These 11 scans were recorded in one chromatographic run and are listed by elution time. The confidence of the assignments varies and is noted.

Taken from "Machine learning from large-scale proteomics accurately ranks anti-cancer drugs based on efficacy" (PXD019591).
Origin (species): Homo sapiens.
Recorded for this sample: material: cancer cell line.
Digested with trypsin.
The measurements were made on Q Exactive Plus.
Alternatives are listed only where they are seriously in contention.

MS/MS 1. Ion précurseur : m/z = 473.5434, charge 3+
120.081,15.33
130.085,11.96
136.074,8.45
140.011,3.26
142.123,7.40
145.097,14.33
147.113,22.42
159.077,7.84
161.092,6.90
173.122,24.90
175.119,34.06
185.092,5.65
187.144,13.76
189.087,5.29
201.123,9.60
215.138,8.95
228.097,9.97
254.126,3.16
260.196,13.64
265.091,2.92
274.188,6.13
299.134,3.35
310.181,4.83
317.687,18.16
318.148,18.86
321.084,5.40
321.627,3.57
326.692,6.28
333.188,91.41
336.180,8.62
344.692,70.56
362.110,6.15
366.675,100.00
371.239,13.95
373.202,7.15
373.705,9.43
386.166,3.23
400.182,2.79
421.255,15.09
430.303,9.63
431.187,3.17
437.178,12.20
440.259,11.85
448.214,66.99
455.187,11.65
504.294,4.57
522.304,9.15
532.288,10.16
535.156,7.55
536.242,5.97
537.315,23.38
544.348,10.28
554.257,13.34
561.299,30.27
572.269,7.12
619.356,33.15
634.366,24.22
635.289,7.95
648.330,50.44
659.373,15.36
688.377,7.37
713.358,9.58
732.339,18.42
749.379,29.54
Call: T[Phospho]ASGSSVTSLDGTR [outside chance] or TAS[Phospho]GSSVTSLDGTR [outside chance] or TASGS[Phospho]SVTSLDGTR [outside chance] or TASGSS[Phospho]VTSLDGTR [outside chance]
Taxon: Homo sapiens
Peak annotations (first sequence): 159.077 int. AS, 161.092 int. TS-28, 175.119 y1, 189.087 int. TS, 201.123 int. VT, 299.134 b4-98, 333.188 y3, 366.675 y7-17^2, 386.166 b5-98, 431.187 y4-17, 448.214 y4, 561.299 y5, 572.269 b7-98, 648.330 y6, 749.379 y7

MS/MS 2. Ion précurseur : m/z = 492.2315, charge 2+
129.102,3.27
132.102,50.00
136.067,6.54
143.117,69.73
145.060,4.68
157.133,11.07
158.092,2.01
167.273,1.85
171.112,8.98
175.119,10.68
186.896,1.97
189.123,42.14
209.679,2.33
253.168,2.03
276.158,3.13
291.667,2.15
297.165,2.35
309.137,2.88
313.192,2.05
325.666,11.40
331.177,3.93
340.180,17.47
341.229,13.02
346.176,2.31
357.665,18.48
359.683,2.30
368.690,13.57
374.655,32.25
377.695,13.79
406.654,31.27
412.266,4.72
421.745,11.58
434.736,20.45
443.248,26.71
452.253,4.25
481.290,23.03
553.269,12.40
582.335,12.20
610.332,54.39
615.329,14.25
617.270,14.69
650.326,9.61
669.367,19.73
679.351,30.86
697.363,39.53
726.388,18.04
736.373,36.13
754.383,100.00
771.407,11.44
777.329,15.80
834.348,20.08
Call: ALRAS[Phospho]ESGI [secure]
Elemental formula: C37H67N12O17P | Taxon: Homo sapiens
Peak annotations: 132.102 y1, 145.060 int. SG, 157.133 a2, 171.112 y2-18, 189.123 y2, 276.158 y3, 341.229 b3, 377.695 b8-98^2, 412.266 b4, 481.290 b5-98, 610.332 b6-98, 697.363 b7-98, 754.383 b8-98, 777.329 b7-18, 834.348 b8-18

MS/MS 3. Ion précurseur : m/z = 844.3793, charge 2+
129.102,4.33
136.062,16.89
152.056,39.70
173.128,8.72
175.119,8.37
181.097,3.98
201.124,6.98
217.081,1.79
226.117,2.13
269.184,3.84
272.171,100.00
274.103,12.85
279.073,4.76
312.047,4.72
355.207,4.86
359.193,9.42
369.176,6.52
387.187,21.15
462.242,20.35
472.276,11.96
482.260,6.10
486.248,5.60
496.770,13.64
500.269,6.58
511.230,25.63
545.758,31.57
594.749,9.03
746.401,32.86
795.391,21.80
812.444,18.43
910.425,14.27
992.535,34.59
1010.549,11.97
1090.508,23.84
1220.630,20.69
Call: ISEGLPT[Phospho]PTKMT[Phospho]PR [secure]
Elemental formula: C66H116N18O27P2S | Taxon: Homo sapiens
Peak annotations: 173.128 a2, 175.119 y1, 201.124 b2, 217.081 int. SE, 272.171 y2, 274.103 int. SEG, 279.073 int. PT[Phospho], 355.207 y3-98, 359.193 a4, 369.176 b4-18, 387.187 b4, 472.276 a5, 482.260 b5-18, 486.248 y4-98, 500.269 b5, 545.758 y9-98^2, 594.749 y9^2, 795.391 p-98^2, 812.444 y7-98, 910.425 y7, 1090.508 y9-98

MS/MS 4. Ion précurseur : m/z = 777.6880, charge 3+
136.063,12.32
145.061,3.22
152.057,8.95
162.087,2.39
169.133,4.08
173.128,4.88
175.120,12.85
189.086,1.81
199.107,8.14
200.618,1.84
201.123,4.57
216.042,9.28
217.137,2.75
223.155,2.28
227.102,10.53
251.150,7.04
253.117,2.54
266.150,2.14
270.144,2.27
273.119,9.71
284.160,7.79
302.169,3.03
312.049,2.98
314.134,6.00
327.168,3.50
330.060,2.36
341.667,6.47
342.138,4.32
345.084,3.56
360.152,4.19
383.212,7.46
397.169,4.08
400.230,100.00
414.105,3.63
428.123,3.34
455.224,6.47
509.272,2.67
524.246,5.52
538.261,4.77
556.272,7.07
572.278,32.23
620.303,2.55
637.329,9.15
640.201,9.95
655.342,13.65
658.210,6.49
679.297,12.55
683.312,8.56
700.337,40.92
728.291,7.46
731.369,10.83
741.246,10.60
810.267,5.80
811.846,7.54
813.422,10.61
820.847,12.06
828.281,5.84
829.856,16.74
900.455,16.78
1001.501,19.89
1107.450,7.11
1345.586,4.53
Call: SGQSLTVPESTY[Phospho]TSIQGDPQR [uncertain] or SGQSLTVPES[Phospho]TYTSIQGDPQR [outside chance] or SGQSLTVPEST[Phospho]YTSIQGDPQR [outside chance]
Taxon: Homo sapiens
Peak annotations (first sequence): 145.061 b2, 173.128 int. SL-28, 175.120 y1, 189.086 int. ST, 199.107 int. PE-28, 200.618 y3^2, 201.123 int. SL, 216.042 immonium Y(ph), 227.102 int. PE, 273.119 b3, 284.160 int. SLT-18, 302.169 int. SLT, 314.134 int. PES, 341.667 y6-18^2, 342.138 b4-18, 345.084 int. TY[Phospho], 360.152 b4, 400.230 y3, 455.224 b5-18, 556.272 b6-18, 572.278 y5, 655.342 b7-18, 658.210 int. PESTY[Phospho], 683.312 y6-17, 700.337 y6, 813.422 y7, 820.847 y14-18^2, 829.856 y14^2, 900.455 y8, 1001.501 y9, 1345.586 y11

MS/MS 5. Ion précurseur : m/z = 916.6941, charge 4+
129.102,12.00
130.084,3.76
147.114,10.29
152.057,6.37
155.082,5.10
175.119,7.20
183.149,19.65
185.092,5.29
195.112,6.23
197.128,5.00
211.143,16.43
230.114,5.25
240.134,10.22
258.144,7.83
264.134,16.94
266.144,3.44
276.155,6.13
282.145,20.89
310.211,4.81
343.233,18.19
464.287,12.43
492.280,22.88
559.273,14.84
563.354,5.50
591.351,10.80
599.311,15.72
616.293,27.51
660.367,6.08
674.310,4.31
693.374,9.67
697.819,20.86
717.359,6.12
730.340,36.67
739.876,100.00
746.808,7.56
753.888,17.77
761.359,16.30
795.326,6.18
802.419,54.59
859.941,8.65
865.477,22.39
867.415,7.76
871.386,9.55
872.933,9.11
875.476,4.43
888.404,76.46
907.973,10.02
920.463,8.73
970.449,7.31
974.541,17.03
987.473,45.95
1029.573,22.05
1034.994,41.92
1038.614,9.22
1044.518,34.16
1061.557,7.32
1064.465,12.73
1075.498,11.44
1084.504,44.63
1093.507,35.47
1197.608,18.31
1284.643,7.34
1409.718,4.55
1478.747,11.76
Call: EKSQDGGELTS[Phospho]PALGLASHQVPPSPLVSANGPGEEK [uncertain] or EKS[Phospho]QDGGELTSPALGLASHQVPPSPLVSANGPGEEK [uncertain] or EKSQDGGELT[Phospho]SPALGLASHQVPPSPLVSANGPGEEK [outside chance]
Taxon: Homo sapiens
Peak annotations (first sequence): 129.102 y1-18, 130.084 y1-17, 147.114 y1, 155.082 int. GP, 183.149 int. PL-28, 185.092 int. PS, 195.112 int. PP, 197.128 int. VP, 211.143 int. PL, 240.134 b2-18, 258.144 b2, 264.134 int. PPS-18, 276.155 y2, 282.145 int. PPS, 310.211 int. PLV, 492.280 int. PPSPL, 559.273 y5, 591.351 int. PPSPLV, 599.311 y12^2, 616.293 y6, 730.340 y7, 739.876 y15^2, 871.386 y9-17, 888.404 y9, 970.449 y10-17, 987.473 y10, 1044.518 b21-98^2, 1084.504 b21-18^2, 1093.507 b21^2, 1197.608 y12, 1284.643 y13, 1478.747 y15

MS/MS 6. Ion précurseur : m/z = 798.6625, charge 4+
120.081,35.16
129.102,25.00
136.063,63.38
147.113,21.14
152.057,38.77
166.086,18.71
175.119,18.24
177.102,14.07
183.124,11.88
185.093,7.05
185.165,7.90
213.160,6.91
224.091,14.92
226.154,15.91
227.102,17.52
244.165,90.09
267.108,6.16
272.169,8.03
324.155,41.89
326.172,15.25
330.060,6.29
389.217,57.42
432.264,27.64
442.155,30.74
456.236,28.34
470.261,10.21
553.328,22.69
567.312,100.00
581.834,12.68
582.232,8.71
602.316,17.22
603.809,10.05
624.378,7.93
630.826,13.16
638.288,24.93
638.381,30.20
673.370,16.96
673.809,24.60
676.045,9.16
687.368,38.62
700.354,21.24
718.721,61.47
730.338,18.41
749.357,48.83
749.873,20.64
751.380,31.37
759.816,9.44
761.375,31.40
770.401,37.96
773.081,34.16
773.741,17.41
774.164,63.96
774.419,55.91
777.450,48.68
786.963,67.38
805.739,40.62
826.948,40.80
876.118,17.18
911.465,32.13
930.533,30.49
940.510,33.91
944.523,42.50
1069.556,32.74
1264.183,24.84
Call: AVRPTRLS[Phospho]LEGLPSLPSMHEYPLPPEPK [probable]
Elemental formula: C141H228N37O43PS | Taxon: Homo sapiens
Peak annotations: 129.102 y1-18, 147.113 y1, 185.093 int. PS, 226.154 y2-18, 227.102 int. PE, 244.165 y2, 267.108 int. HE, 324.155 int. PPE, 432.264 b8-98^2, 470.261 y4, 553.328 b10-98^2, 567.312 y5, 581.834 b11-98^2, 582.232 int. PSMHE, 602.316 b10^2, 603.809 y10^2, 630.826 b11^2, 638.381 b12-98^2, 687.368 b12^2, 751.380 b20^3, 761.375 y13^2, 770.401 b14-18^2, 774.164 p-98^4, 774.419 p-98^4 M+1, 777.450 y7, 786.963 b15-98^2, 805.739 b21^3, 826.948 b15-18^2, 940.510 y8, 944.523 b18-98^2, 1069.556 y9, 1264.183 b23-98^2

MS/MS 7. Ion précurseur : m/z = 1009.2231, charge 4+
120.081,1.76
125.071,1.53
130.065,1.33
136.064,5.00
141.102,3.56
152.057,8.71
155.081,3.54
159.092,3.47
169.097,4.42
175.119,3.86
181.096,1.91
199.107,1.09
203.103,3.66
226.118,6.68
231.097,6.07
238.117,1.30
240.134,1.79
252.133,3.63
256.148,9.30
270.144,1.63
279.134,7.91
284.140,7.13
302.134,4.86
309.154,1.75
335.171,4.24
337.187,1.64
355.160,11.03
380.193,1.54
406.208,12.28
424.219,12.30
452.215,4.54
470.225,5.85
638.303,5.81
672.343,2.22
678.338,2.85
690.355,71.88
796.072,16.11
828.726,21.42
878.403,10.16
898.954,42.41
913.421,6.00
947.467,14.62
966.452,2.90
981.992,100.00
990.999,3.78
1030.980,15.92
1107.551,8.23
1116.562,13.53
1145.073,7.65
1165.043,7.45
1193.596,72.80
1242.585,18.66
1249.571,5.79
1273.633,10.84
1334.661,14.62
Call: TEAPAPASSTPQEPWPGPTAPS[Phospho]PTSRPPWAVDPAFAER [probable]
Elemental formula: C178H262N47O59P | Taxon: Homo sapiens
Peak annotations: 120.081 immonium F, 141.102 int. AP-28, 155.081 int. PG, 159.092 immonium W, 169.097 int. AP, 175.119 y1, 181.096 int. TP-18, 199.107 int. TP, 203.103 a2, 226.118 int. PQ, 231.097 b2, 240.134 int. APA, 252.133 int. PGP, 270.144 int. PTA, 284.140 int. PW, 302.134 b3, 337.187 int. APAP, 355.160 int. PQE, 424.219 int. PAPAS, 452.215 b5-18, 470.225 b5, 672.343 y6-18, 678.338 y12^2, 690.355 y6, 828.726 y23^3, 898.954 y16^2, 913.421 b10, 981.992 y18-98^2, 1030.980 y18^2, 1116.562 y21-98^2, 1145.073 y22-98^2, 1193.596 y23-98^2, 1242.585 y23^2, 1249.571 b13-18

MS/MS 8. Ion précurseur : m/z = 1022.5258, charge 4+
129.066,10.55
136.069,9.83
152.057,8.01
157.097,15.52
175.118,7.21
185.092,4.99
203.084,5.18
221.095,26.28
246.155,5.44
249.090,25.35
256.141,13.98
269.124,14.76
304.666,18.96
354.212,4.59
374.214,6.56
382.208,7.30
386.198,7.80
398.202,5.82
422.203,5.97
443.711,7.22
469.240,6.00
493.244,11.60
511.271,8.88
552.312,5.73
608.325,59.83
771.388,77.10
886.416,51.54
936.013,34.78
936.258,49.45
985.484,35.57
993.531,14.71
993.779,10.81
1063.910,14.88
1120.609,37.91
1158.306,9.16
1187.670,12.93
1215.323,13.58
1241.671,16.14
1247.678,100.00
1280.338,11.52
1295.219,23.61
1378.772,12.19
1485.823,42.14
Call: M[Oxidation]TPGNLGIVFGPTLLRPRPTEATVSLS[Phospho]SLVDYPHQAR [outside chance] or M[Oxidation]TPGNLGIVFGPTLLRPRPTEATVS[Phospho]LSSLVDYPHQAR [outside chance] or M[Oxidation]TPGNLGIVFGPTLLRPRPTEATVSLSS[Phospho]LVDYPHQAR [outside chance] or M[Oxidation]TPGNLGIVFGPTLLRPRPTEAT[Phospho]VSLSSLVDYPHQAR [outside chance]
Peak annotations (first sequence): 175.118 y1, 185.092 b2-64, 221.095 a2, 246.155 y2, 249.090 b2, 256.141 y4^2, 269.124 int. PGN, 304.666 y5^2, 374.214 y3, 382.208 int. PGNL, 386.198 y6^2, 443.711 y7^2, 493.244 y8^2, 511.271 y4, 552.312 int. PGNLGI, 608.325 y5, 771.388 y6, 886.416 y7, 985.484 y8, 1280.338 y35^3

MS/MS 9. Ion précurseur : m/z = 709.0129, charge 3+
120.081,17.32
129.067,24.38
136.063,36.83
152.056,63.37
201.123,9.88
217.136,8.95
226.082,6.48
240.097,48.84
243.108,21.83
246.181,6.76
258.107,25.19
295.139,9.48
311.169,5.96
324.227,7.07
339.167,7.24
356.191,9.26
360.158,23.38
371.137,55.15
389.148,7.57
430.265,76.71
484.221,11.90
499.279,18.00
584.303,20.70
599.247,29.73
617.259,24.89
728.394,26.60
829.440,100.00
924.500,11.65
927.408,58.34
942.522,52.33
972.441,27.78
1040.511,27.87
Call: EQMIDLQNLLTTQS[Phospho]PSVK [probable]
Elemental formula: C87H150N23O34PS | Taxon: Homo sapiens
Peak annotations: 240.097 b2-18, 243.108 int. QN, 246.181 y2, 258.107 b2, 356.191 int. LQN, 360.158 int. MID, 371.137 b3-18, 389.148 b3, 430.265 y4, 484.221 b4-18, 599.247 b5-18, 617.259 b5, 728.394 y7-98, 829.440 y8-98, 927.408 y8, 942.522 y9-98, 972.441 b8, 1040.511 y9

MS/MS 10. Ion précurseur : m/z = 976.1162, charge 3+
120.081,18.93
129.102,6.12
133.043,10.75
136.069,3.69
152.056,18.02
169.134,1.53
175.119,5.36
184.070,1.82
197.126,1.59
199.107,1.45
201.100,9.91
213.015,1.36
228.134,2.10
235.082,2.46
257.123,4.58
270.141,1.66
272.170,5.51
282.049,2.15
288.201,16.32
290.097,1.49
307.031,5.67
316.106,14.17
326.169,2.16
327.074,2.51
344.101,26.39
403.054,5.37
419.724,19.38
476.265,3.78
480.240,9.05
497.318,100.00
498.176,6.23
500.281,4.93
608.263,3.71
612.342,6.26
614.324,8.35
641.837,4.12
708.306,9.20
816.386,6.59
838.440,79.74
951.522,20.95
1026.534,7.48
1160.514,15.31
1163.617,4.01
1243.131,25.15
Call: NS[Phospho]C[Carbamidomethyl]PGPLDSSAFLSSDFLLPEDPKPR [probable]
Elemental formula: C125H193N32O45PS | Taxon: Homo sapiens
Peak annotations: 120.081 immonium F, 133.043 immonium C(cam), 175.119 y1, 184.070 b2-98, 272.170 y2, 282.049 b2, 290.097 int. DSS, 326.169 int. PLD, 344.101 b3-98, 419.724 y7^2, 476.265 y8^2, 480.240 int. PGPLD, 497.318 y4, 498.176 b5-98, 612.342 y5, 708.306 b7-98, 838.440 y7, 951.522 y8, 1243.131 y23^2

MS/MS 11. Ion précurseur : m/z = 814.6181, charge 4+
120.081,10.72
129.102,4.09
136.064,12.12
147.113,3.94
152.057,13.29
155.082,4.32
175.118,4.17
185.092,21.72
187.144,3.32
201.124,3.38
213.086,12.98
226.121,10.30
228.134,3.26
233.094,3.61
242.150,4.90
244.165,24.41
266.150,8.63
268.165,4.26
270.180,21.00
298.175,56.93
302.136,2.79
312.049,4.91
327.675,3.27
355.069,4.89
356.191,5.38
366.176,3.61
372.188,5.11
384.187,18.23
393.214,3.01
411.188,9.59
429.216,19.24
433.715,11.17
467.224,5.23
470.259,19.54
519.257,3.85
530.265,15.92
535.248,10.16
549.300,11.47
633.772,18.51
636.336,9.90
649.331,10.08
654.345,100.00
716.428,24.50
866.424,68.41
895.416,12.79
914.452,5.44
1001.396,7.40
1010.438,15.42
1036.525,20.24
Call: [Acetyl]-AALMTPGTGAPPAPGDFS[Phospho]GEGSQGLPDPSPEPK [outside chance] or [Acetyl]-AALMTPGT[Phospho]GAPPAPGDFSGEGSQGLPDPSPEPK [outside chance] or [Acetyl]-AALMTPGTGAPPAPGDFSGEGS[Phospho]QGLPDPSPEPK [outside chance]
Taxon: Homo sapiens
Peak annotations (first sequence): 120.081 immonium F, 129.102 y1-18, 147.113 y1, 155.082 int. PG, 185.092 b2, 213.086 int. PD, 233.094 int. MT, 244.165 y2, 266.150 int. APP, 268.165 int. GLP, 270.180 a3, 298.175 b3, 327.675 y6^2, 384.187 int. PGTGA, 411.188 int. PSPE, 429.216 b4, 433.715 y8^2, 470.259 y4, 530.265 b5, 535.248 int. PPAPGD, 636.336 y6-18, 654.345 y6, 866.424 y8, 1036.525 y10